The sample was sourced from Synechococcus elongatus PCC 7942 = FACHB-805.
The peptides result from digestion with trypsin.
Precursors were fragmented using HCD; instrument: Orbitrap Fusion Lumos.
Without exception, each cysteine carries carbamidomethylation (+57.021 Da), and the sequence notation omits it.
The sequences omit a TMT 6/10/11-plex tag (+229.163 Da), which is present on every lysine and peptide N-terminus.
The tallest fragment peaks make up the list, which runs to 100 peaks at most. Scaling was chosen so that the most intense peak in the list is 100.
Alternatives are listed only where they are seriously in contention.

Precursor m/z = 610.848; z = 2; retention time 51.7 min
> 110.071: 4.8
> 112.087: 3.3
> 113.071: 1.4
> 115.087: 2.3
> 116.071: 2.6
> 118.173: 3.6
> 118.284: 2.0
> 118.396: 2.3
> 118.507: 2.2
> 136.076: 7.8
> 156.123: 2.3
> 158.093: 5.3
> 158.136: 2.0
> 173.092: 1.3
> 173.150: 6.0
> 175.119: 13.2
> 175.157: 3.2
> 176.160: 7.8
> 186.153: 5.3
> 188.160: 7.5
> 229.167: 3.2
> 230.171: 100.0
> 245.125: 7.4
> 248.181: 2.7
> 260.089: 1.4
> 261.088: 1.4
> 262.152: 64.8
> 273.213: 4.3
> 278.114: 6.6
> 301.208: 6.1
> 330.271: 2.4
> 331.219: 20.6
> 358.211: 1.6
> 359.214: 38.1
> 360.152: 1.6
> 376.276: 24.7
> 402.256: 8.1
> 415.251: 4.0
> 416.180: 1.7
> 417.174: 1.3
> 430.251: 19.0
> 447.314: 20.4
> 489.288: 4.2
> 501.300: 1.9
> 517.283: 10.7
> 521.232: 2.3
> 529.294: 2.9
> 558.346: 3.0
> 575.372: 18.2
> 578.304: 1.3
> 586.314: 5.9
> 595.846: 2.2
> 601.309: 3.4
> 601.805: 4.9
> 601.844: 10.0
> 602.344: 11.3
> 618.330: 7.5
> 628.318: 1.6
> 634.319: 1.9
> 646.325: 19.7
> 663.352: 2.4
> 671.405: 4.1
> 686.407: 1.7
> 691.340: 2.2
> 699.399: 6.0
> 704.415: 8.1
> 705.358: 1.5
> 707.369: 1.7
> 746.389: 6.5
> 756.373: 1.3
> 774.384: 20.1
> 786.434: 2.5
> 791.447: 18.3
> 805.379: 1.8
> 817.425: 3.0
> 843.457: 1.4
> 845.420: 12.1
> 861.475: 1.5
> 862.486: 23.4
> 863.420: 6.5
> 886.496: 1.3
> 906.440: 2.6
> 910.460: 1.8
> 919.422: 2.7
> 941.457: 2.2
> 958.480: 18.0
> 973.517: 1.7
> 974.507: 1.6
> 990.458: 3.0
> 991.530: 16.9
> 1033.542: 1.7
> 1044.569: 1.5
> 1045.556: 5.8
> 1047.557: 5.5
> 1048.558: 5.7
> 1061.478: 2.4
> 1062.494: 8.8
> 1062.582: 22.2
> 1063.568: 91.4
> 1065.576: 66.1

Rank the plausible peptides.
EASEQAK [99%]

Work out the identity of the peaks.
| m/z | ion |
|---|---|
| 230.171 | cleaved tag |
| 359.214 | b1 |
| 376.276 | y1 |
| 862.486 | y6 |
| 331.219 | a1 |
| 447.314 | y2 |
| 774.384 | b5 |
| 646.325 | b4 |
| 430.251 | b2 |
| 791.447 | y5 |
| 575.372 | y3 |
| 845.420 | b6 |
| 602.344 | precursor-H2O²⁺ M+1 |
| 517.283 | b3 |
| 601.844 | precursor-H2O²⁺ |
| 402.256 | a2 |
| 704.415 | y4 |
| 618.330 | a4 |
| 746.389 | a5 |
| 489.288 | a3 |
| 817.425 | a6 |
| 558.346 | y3-NH3 |
| 686.407 | y4-H2O |
| 416.180 | int. ASEQ |
| 628.318 | b4-H2O |
| 756.373 | b5-H2O |